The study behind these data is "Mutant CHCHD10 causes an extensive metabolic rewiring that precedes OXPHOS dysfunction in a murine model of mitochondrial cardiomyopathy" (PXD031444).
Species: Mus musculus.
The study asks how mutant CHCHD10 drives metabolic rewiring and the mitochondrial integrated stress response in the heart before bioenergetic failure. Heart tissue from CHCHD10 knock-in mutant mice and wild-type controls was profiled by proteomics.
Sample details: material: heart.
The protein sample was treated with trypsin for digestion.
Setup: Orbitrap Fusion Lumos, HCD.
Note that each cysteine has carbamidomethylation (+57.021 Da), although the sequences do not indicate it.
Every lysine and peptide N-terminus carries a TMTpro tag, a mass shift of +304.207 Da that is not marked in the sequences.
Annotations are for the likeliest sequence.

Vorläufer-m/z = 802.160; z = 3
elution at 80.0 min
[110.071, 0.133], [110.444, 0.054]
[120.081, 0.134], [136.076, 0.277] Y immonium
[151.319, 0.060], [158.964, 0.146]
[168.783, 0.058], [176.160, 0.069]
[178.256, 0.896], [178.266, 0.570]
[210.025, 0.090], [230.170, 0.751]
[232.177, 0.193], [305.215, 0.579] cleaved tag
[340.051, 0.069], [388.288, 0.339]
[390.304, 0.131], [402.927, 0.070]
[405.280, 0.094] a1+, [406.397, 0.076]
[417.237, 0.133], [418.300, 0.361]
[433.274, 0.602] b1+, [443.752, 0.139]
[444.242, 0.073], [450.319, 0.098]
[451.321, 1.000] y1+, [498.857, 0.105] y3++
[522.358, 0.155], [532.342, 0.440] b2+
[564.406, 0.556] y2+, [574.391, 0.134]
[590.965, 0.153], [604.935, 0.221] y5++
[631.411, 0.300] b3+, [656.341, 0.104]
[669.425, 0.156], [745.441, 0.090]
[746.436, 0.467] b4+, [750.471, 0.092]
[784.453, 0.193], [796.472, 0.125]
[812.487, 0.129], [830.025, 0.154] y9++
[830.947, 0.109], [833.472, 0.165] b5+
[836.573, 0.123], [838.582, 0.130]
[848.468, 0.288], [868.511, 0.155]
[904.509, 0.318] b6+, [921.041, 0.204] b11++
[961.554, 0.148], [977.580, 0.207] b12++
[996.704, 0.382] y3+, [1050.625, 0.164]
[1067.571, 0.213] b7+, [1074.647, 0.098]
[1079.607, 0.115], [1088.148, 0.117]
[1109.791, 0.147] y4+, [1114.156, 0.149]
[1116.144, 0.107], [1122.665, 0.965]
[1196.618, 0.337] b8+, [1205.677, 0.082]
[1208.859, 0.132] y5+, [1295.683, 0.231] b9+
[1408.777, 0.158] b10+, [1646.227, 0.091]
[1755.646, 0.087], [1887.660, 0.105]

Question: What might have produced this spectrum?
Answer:
1. QVVDSAYEVIKLK - almost certain

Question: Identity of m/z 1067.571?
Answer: The ion b7+ gives the peak at m/z 1067.571; it corresponds to the first 7 residues (QVVDSAY), charge 1+.

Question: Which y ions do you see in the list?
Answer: y1, y2, y3, y4, y5 and y9.

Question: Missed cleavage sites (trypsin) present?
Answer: 1, located after K11.

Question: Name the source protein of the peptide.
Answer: L-lactate dehydrogenase A chain (Ldha, P06151), residues 233 to 245.